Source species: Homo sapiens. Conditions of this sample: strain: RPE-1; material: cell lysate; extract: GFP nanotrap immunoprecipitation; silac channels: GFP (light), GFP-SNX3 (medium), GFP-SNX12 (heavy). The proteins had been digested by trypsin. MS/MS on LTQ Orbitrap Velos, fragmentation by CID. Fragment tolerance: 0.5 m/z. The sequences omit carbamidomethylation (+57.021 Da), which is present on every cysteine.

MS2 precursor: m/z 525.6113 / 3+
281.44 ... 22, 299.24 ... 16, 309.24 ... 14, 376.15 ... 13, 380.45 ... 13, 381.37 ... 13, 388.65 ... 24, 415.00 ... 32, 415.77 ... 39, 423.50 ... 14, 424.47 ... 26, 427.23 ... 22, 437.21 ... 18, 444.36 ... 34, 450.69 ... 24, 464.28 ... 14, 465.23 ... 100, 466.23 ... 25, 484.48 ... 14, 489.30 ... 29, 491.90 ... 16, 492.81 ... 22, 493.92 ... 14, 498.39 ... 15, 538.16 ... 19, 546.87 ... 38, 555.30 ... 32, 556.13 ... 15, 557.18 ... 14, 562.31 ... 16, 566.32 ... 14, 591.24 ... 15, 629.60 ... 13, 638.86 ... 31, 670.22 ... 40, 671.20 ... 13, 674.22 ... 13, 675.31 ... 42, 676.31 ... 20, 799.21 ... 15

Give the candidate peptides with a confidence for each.
R[Label:13C(6)15N(4)]GLGAPLTEDQQNR[Label:13C(6)15N(4)]
P(correct): 99%

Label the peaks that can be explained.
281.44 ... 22 [none], 299.24 ... 16 [y2], 309.24 ... 14 [a3], 376.15 ... 13 [none], 380.45 ... 13 [none], 381.37 ... 13 [none], 388.65 ... 24 [b8^2], 415.00 ... 32 [none], 415.77 ... 39 [none], 423.50 ... 14 [none], 424.47 ... 26 [none], 427.23 ... 22 [y3], 437.21 ... 18 [none], 444.36 ... 34 [b9-H2O^2], 450.69 ... 24 [y7^2], 464.28 ... 14 [none], 465.23 ... 100 [b5], 466.23 ... 25 [b5 isotope], 484.48 ... 14 [none], 489.30 ... 29 [none], 491.90 ... 16 [none], 492.81 ... 22 [none], 493.92 ... 14 [none], 498.39 ... 15 [none], 538.16 ... 19 [none], 546.87 ... 38 [none], 555.30 ... 32 [y4], 556.13 ... 15 [y4 isotope], 557.18 ... 14 [none], 562.31 ... 16 [b6], 566.32 ... 14 [none], 591.24 ... 15 [y10^2], 629.60 ... 13 [none], 638.86 ... 31 [b12^2], 670.22 ... 40 [y5], 671.20 ... 13 [y5 isotope], 674.22 ... 13 [none], 675.31 ... 42 [b7], 676.31 ... 20 [none], 799.21 ... 15 [y6]

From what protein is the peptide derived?
TRIO and F-actin-binding protein (TRIOBP, Q9H2D6), residues 2008 to 2021.